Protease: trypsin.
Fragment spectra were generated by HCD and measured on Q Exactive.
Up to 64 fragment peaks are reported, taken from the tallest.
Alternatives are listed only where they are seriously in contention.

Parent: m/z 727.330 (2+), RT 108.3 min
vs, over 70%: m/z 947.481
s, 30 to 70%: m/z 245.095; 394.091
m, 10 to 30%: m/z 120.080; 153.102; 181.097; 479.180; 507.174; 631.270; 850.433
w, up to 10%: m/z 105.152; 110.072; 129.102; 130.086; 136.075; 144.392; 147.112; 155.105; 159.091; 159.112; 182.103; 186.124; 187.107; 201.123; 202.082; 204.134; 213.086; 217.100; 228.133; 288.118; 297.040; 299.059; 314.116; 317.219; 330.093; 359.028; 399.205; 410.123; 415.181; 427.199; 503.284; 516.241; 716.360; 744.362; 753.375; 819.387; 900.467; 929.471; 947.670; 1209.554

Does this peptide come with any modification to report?
Yes, it bears oxidation on M2 and methylthio (MMTS) blocking on C3.

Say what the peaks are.
147.11	y1
204.13	y2
317.22	y3
503.28	y5
753.38	y7
850.43	y8
947.48	y9
1209.55	y11
245.10	b2
394.09	b3
507.17	b4
129.10	y1-H2O
130.09	y1-NH3
186.12	y2-H2O
187.11	y2-NH3
929.47	y9-H2O
181.10	b2-CH4SO
330.09	b3-CH4SO
217.10	a2
479.18	a4
297.04	internal M[Oxidation]C[Methylthio]
410.12	internal M[Oxidation]C[Methylthio]I
516.24	internal PPSYA
631.27	internal PPSYAD
136.08	immonium Y

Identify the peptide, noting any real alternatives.
PM[Oxidation]C[Methylthio]IPPSYADLGK
P(correct): 95%
Alternative assignments: none

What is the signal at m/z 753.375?
m/z 753.375 is labelled y7, which refers to the last 7 residues (SYADLGK), charge 1+.

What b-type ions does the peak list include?
b2, b3 and b4.

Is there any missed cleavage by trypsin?
No.